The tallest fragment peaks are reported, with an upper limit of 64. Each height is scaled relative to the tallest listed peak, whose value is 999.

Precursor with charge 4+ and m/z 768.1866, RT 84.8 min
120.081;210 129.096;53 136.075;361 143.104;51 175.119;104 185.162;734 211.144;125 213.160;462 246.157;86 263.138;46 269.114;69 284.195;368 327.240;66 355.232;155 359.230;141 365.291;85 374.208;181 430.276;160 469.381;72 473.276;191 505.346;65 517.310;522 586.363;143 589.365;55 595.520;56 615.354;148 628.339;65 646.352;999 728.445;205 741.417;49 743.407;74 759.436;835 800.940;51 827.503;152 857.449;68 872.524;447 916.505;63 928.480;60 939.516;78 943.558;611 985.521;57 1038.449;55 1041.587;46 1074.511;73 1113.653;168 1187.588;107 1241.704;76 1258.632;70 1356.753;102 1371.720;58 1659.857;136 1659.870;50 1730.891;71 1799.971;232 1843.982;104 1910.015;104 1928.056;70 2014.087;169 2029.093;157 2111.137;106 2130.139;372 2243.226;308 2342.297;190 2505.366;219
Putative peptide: LVAAPLYVITTQSLDKDQGIALLESAIAR, 0.99
Modifications: none; Elemental formula: C138H233N35O43; Theoretical neutral mass: 3068.7122 Da; Explained intensity: 77%; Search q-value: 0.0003; Neutral mass: 3068.717 Da
Labelled peaks:
175.119: y1 +R
246.157: y2 +A
430.276: y4 +AI
517.310: y5 +S
646.352: y6 +E
759.436: y7 +L
872.524: y8 +L
943.558: y9 +A
1113.653: y11 +GI
1356.753: y13 +DQ
1799.971: y17
1928.056: y18 +Q
2029.093: y19 +T
2130.139: y20 +T
2243.226: y21 +I
2342.297: y22 +V
2505.366: y23 +Y
213.160: b2 +LV
284.195: b3 +A
355.232: b4 +A
827.503: b8
2014.087: b19
628.339: y6-H2O
741.417: y7-H2O
1910.015: y18-H2O
185.162: a2
327.240: a4
211.144: internal-PL
263.138: internal-YV
374.208: internal-PLY
473.276: internal-PLYV
586.363: internal-PLYVI
136.075: Y immonium

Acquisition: Proteins were subjected to digestion with trypsin.